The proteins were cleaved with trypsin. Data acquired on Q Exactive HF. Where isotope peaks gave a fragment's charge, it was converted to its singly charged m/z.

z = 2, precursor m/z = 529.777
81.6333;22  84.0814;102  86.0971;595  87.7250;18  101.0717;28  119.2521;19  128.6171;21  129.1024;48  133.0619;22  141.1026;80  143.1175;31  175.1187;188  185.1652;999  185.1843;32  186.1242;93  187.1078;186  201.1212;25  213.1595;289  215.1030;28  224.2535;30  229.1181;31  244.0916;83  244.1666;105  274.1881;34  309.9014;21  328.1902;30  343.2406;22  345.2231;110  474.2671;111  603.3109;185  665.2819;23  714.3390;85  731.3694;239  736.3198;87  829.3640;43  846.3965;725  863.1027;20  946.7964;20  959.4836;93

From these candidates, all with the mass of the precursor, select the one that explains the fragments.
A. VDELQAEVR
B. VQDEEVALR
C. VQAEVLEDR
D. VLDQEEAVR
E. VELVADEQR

D; VLDQEEAVR.

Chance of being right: 0.99
Peaks accounted for:
185.17: a(2)+
846.40: y(7)+
86.10: immonium L/I
213.16: b(2)+
731.37: y(6)+
175.12: y(1)+
603.31: y(5)+
474.27: y(4)+
345.22: y(3)+
959.48: y(8)+
714.34: b(6)+
244.09: internal DQ
829.36: y(7)-NH3+
274.19: y(2)+
229.12: internal LD
328.19: b(3)+
101.07: immonium Q